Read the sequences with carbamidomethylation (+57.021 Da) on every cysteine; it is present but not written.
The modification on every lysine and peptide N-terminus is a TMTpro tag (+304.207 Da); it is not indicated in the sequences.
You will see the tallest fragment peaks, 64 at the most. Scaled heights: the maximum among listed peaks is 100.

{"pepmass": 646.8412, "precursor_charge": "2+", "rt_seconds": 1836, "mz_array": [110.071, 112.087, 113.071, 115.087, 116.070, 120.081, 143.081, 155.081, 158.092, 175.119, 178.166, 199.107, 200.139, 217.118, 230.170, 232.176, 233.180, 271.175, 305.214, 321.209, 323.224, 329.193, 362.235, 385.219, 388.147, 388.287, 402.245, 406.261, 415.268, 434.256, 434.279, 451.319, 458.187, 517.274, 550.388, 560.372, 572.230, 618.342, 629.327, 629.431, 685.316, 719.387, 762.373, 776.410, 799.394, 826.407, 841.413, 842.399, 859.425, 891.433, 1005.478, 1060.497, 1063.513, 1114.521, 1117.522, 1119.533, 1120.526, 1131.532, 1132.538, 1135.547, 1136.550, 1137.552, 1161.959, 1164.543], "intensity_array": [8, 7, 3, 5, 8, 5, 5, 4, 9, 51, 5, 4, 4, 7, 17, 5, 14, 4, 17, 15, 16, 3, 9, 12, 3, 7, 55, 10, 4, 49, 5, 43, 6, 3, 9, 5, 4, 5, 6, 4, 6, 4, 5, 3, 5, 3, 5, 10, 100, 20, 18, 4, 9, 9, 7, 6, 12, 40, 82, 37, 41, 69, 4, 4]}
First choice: EPSTGDNIR, 99%
Calculated mass: 1291.6693 Da; Precursor error: -1.1 ppm; Explained intensity: 42%; Cleavages seen: 8 of 8; Protein: Small integral membrane protein 7 (SMIM7, Q9BQ49); Protein positions: 37-45; Species: Homo sapiens; Residues the ladder does not order: none
Identified fragments: y_1 175.119; y_3 402.245; y_4 517.274; y_7 762.373; y_8 859.425; b_1 434.256; b_3 618.342; b_4 719.387; b_5 776.410; b_6 891.433; b_7 1005.478; y_1-NH3 158.092; y_2-NH3 271.175; y_3-NH3 385.219; y_8-H2O 841.413; y_8-NH3 842.399; a_1 406.261; int TGDN 388.147; int PSTGD 458.187; int PSTGDN 572.230; imm R-NH3 112.087; tag ion 305.214

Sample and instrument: The sample material stems from Homo sapiens. Digested with trypsin. Instrument: Orbitrap Exploris 480; fragmentation: HCD.